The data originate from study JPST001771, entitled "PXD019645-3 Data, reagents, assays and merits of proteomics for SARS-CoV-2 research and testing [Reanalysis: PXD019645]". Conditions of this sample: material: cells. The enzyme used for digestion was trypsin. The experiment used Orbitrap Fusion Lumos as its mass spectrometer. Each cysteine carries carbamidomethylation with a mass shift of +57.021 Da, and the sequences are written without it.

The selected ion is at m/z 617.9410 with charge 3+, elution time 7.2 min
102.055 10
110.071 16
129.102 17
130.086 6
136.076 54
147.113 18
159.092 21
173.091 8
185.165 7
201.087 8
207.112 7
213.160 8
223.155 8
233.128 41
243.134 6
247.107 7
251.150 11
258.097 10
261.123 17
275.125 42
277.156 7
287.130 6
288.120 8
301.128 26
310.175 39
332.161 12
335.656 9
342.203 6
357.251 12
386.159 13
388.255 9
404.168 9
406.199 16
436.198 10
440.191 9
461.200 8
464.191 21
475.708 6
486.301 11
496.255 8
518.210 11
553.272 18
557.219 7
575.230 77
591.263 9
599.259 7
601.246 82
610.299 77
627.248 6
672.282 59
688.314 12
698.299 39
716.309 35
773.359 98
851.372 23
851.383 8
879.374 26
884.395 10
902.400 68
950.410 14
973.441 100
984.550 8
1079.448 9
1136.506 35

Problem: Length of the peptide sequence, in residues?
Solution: 16 residues in total.

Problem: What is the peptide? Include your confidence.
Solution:
1. HHEGGTPYAEYGGWYK: very strong

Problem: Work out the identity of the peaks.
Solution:
| m/z | ion |
|---|---|
| 102.055 | imm(E) |
| 110.071 | imm(H) |
| 129.102 | y1-H2O |
| 130.086 | y1-NH3 |
| 136.076 | imm(Y) |
| 147.113 | y1 |
| 159.092 | imm(W) |
| 173.091 | int AE-CO |
| 201.087 | int AE |
| 233.128 | int PY-CO |
| 261.123 | int PY |
| 275.125 | b2 |
| 301.128 | b6-H2O++ |
| 310.175 | y2 |
| 332.161 | int PYA |
| 386.159 | b3-H2O |
| 404.168 | b3 |
| 440.191 | b8++ |
| 461.200 | int PYAE |
| 464.191 | int YGGW |
| 475.708 | b9++ |
| 496.255 | y3 |
| 518.210 | b5 |
| 553.272 | y4 |
| 601.246 | b6-H2O |
| 610.299 | y5 |
| 688.314 | a7 |
| 698.299 | b7-H2O |
| 716.309 | b7 |
| 773.359 | y6 |
| 851.383 | a8 |
| 879.374 | b8 |
| 884.395 | y7-H2O |
| 902.400 | y7 |
| 950.410 | b9 |
| 973.441 | y8 |
| 1079.448 | b10 |
| 1136.506 | y9 |

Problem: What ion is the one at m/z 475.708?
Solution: What appears at m/z 475.708 is b9++, namely the first 9 residues (HHEGGTPYA), charge 2+.

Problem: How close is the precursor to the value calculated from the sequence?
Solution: The deviation from the calculated m/z of 617.9410 is 0.0 ppm.

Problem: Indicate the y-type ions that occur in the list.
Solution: y1, y2, y3, y4, y5, y6, y7, y8 and y9.